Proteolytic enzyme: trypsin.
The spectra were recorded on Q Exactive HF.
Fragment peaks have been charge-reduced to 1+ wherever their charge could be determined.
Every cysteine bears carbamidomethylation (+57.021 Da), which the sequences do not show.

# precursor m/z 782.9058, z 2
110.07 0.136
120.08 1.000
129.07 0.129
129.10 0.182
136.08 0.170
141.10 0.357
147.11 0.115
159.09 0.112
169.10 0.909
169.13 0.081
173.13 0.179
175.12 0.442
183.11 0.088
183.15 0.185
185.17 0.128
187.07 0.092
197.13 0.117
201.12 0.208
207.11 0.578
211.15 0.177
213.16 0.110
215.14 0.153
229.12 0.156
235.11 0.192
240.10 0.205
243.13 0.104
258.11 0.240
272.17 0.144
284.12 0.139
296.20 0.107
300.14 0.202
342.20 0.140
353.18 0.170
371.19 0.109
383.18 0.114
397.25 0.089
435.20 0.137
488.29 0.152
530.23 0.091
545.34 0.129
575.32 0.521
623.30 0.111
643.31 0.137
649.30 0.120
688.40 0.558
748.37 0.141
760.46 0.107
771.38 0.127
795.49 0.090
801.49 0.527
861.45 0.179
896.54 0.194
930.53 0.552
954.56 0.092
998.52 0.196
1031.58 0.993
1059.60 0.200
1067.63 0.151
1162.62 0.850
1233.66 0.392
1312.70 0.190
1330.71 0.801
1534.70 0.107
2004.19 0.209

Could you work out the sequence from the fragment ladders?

With a charge of 2+, the precursor at m/z 782.9058 amounts to 1563.797 Da as a neutral molecule.

y series (read from the C-terminus; start 19.018, water plus a proton):
y1 175.12: +156.10 = R
y ion 488.29: +313.17 = residues left unassigned
y ion 575.32: +87.03 = S
y ion 688.40: +113.08 = L/I
y ion 801.49: +113.09 = L/I
y ion 930.53: +129.04 = E
y ion 1031.58: +101.05 = T
y ion 1162.62: +131.04 = M
y ion 1233.66: +71.04 = A
y ion 1330.71: +97.05 = P
From the last y ion to the whole peptide (MH+): 234.09 = a gap, perhaps A + Y, or F + S, or H + P

Combined: (234.09 Da)PAMTELLS(313.17 Da)R. These steps give only the mass of each gap. Mass does not tell L from I, so L stands for either.

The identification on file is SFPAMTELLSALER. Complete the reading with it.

234.09 Da is SF, whose residues add up to 234.100.
313.17 Da is ALE, whose residues add up to 313.164.
The peptide's calculated mass is 1563.797 Da.

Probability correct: 0.99
Assigned peaks: 120.08 (imm. F) | 141.10 (int(PA-CO)) | 169.10 (int(PA)) | 173.13 (int(LS-CO)) | 175.12 (y1) | 183.11 (int(LS-H2O)) | 201.12 (int(LS)) | 207.11 (a2) | 215.14 (int(EL-CO)) | 235.11 (b2) | 243.13 (int(EL)) | 488.29 (y4) | 530.23 (int(PAMTE)) | 575.32 (y5) | 643.31 (int(PAMTEL)) | 688.40 (y6) | 801.49 (y7) | 930.53 (y8) | 1031.58 (y9) | 1162.62 (y10) | 1233.66 (y11) | 1312.70 (y12-H2O) | 1330.71 (y12)